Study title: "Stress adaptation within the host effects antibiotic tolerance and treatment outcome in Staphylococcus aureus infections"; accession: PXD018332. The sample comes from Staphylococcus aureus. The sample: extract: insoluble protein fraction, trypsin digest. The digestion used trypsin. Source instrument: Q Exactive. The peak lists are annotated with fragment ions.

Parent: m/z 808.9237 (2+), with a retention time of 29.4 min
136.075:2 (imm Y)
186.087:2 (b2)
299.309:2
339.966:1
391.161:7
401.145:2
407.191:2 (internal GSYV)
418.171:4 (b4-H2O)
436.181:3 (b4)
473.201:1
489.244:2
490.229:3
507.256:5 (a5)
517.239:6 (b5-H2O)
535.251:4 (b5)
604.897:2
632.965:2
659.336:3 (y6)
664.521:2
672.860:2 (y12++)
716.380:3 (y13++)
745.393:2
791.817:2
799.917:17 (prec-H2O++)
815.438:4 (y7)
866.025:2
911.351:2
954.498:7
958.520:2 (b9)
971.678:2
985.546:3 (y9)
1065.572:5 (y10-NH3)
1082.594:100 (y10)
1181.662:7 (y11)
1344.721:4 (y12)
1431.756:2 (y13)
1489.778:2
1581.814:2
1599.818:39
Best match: QGSYVPGIRPGEQTK (99%)
Calculated monoisotopic mass: 1615.8318 Da
Intensity explained: 69%
Bond coverage: 7 of 14
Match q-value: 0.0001
Source protein: Protein translocase subunit SecY (secY, Q99S39)
Residues: 342-356
Protein's organism: Staphylococcus aureus
Measured neutral mass: 1615.833 Da